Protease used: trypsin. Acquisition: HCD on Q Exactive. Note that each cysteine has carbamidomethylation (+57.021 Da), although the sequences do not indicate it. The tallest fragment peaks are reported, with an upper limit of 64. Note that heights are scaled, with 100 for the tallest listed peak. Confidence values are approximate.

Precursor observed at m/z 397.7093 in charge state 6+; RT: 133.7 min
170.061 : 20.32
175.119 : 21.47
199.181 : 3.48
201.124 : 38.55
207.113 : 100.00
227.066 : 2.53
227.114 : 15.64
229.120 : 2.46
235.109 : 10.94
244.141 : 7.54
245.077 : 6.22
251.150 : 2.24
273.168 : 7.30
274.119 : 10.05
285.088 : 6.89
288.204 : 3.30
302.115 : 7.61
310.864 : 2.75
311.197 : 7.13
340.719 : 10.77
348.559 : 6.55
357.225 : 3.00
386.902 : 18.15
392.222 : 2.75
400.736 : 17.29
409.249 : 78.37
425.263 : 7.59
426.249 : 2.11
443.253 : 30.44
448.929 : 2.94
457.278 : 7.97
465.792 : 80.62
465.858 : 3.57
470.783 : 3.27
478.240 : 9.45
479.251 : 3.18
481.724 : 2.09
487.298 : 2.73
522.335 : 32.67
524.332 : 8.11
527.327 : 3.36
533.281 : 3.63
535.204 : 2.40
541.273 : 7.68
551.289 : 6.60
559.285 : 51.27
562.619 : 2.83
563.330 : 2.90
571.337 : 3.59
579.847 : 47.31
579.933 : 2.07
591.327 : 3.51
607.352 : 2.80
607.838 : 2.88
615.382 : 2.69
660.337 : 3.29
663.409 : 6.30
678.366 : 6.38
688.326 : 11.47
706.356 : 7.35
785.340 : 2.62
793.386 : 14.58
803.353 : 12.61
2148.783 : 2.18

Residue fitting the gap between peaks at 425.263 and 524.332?
Measured gap 99.069 versus residue mass 99.068: a match to valine (V).

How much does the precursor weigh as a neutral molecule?
Take the m/z, subtract 1.00728, multiply what remains by 6, and you get 2380.212 Da.

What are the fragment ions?
175.119 is y1, 201.124 is IS internal, 207.113 is a2, 227.066 is DE-H2O internal, 229.120 is DI internal, 235.109 is b2, 244.141 is SR internal, 245.077 is DE internal, 251.150 is IH internal, 273.168 is y6+++, 274.119 is DW-CO internal, 288.204 is y2, 302.115 is DW internal, 310.864 is y7+++, 340.719 is y5++, 348.559 is y8+++, 357.225 is SRI internal, 386.902 is y9+++, 400.736 is y6-NH3++, 409.249 is y6++, 425.263 is y3, 448.929 is y10+++, 457.278 is y7-NH3++, 465.792 is y7++, 478.240 is b4, 522.335 is y8++, 524.332 is y4, 563.330 is a5, 571.337 is y9-NH3++, 579.847 is y9++, 591.327 is b5, 663.409 is y5-NH3, 678.366 is b6, 793.386 is b7

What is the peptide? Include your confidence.
SFSRISDEDWDIIHRVHLR
Confidence in the match: 0.99

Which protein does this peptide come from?
Peroxisomal multifunctional enzyme type 2 (Hsd17b4, P51660), residues 107 to 125.

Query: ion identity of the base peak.
m/z 207.113 represents a2, namely the first 2 residues (SF), charge 1+, minus CO.

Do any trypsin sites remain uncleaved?
2, namely after R4 and R15.

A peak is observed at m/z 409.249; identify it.
m/z 409.249 is y6++: the last 6 residues (HRVHLR), charge 2+.